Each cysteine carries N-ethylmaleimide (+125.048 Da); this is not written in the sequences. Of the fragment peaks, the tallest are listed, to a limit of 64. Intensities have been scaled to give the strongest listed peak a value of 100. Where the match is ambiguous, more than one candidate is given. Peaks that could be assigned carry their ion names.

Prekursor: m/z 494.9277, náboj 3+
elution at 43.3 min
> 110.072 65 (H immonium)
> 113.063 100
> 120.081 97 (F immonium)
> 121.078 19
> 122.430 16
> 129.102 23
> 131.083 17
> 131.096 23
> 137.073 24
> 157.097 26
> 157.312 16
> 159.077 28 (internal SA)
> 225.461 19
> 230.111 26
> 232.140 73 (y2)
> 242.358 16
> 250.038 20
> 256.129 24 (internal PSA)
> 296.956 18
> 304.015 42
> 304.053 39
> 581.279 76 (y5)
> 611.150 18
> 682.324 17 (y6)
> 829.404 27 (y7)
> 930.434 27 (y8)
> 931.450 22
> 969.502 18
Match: LPSAALTFTPHDGR, highly likely
Modifications: none
Molecular formula: C66H103N19O20
Theoretical neutral mass: 1481.7627 Da
Matched intensity: 46%
Protein match: L-seryl-tRNA(Sec) selenium transferase (selA, P0A822)
Protein positions: 404-417
Residues the ladder does not order: L1-L6, P10-D12, G13-R14

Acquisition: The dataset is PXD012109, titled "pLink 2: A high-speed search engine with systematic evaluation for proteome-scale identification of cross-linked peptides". Organism of origin: Escherichia coli. Benchmarking study for the cross-linked peptide search engine pLink 2 using 15N metabolically labeled datasets. This run belongs to the E. coli disulfide (SS) dataset: periplasmic proteins from unlabeled and 15N-labeled E. coli cells mixed 1:1, used to evaluate identification precision of native disulfide cross-links. Recorded for this sample: material: periplasmic proteins; medium: M9 medium; mixed: unlabeled and 15N-labeled cells; fraction: 7. Proteins were digested with trypsin. The instrument was Q Exactive, and the fragmentation method was HCD.